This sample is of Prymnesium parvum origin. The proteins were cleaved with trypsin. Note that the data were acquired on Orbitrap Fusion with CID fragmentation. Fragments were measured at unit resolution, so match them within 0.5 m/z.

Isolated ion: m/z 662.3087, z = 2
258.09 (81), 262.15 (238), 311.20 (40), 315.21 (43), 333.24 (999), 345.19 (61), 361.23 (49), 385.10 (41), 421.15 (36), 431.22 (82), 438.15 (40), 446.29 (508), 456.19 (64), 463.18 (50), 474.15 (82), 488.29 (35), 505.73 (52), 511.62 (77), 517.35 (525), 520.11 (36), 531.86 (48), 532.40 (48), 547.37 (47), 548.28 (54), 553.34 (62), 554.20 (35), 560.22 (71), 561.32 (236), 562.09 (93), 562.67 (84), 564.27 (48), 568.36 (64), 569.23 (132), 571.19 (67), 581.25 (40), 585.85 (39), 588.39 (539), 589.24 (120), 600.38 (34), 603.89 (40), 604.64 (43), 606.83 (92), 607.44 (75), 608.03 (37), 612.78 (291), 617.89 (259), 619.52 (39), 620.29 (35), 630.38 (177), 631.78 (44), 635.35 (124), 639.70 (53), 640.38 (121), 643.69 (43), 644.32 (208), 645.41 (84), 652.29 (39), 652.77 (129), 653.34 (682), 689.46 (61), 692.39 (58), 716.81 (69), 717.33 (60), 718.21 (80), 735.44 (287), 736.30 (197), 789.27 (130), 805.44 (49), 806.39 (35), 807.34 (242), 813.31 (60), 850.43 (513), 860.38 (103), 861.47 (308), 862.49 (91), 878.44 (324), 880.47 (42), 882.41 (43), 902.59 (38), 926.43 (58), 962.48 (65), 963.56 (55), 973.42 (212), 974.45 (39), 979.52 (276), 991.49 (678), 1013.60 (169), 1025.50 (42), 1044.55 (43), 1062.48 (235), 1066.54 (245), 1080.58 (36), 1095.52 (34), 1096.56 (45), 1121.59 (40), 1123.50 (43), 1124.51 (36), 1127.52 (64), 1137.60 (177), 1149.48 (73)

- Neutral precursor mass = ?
  1322.603 Da, calculated as (m/z − 1.00728) × 2.

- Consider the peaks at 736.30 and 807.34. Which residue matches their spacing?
  The spacing comes out at 71.04. That corresponds to alanine (A), residue mass 71.04.

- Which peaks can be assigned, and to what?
  262.15	y2
333.24	y3
446.29	y4
517.35	y5
588.39	y6
735.44	y7
850.43	y8
979.52	y9
1066.54	y10
1137.60	y11
569.23	y11²⁺
258.09	b3
345.19	b4
474.15	b5
589.24	b6
736.30	b7
807.34	b8
878.44	b9
991.49	b10
1062.48	b11
1149.48	b12
315.21	y3-H2O
717.33	y7-H2O
962.48	y9-NH3
456.19	b5-H2O
571.19	b6-H2O
718.21	b7-H2O
789.27	b8-H2O
860.38	b9-H2O
973.42	b10-H2O
1044.55	b11-H2O
653.34	precursor-H2O²⁺
974.45	b10-H2O iso1

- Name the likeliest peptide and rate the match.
  GEASEDFAAIASR
Probability: 0.99

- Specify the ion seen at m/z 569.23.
  What appears at m/z 569.23 is y11²⁺, namely the last 11 residues (ASEDFAAIASR), charge 2+.

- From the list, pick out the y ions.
  y2, y3, y4, y5, y6, y7, y8, y9, y10 and y11.

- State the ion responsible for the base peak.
  The peak at m/z 333.24 is y3: the last 3 residues (ASR), charge 1+.